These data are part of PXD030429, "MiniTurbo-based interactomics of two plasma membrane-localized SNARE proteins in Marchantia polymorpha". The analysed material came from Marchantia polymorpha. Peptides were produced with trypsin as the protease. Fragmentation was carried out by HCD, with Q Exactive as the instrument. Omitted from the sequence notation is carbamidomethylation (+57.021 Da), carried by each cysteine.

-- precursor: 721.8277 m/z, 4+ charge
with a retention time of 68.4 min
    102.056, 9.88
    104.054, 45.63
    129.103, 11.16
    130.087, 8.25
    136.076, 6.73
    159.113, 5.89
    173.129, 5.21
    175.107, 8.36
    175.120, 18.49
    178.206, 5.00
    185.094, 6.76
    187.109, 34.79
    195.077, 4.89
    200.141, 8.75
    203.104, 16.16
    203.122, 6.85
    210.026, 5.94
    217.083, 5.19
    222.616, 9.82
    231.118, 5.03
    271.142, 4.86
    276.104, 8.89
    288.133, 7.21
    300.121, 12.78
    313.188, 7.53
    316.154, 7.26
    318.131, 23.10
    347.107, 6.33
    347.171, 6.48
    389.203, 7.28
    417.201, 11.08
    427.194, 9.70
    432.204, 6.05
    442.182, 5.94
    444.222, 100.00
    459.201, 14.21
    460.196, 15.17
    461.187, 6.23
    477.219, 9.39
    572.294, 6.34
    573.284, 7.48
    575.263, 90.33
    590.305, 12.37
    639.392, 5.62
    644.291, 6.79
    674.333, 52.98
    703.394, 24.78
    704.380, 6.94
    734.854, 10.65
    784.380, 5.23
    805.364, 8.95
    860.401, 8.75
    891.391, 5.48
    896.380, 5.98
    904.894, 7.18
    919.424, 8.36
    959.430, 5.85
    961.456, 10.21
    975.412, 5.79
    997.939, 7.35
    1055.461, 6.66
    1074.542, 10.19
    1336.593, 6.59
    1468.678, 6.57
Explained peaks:
- y(1), 175.120
- y(3), 347.171
- y(4), 444.222
- y(4)^2, 222.616
- y(5)^2, 288.133
- y(6), 674.333
- y(7), 805.364
- y(8), 919.424
- y(16)^2, 904.894
- y(18)^2, 997.939
- b(2), 203.104
- b(3), 318.131
- b(4), 417.201
- b(6), 575.263
- y(4)-NH3, 427.194
- y(16)-NH3^2, 896.380
- b(2)-H2O, 185.094
- b(3)-H2O, 300.121
- b(7)-H2O, 644.291
- b(10)-H2O, 959.430
- a(2), 175.107
- a(4), 389.203
- int. SV-CO, 159.113
- int. SV, 187.109
- int. MV-CO, 203.122
- int. TD, 217.083
- int. MV, 231.118
- int. TDV, 316.154
- imm(E), 102.056
- imm(M), 104.054
Potential peptides:
1. TTDVTGSVESVETDKGEETNMVMPGDR [99%]
Explained intensity: 66%
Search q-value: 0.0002
Residues the ladder does not order: T5-G6, S7-E9, S10-V11, E12-T19, G25-D26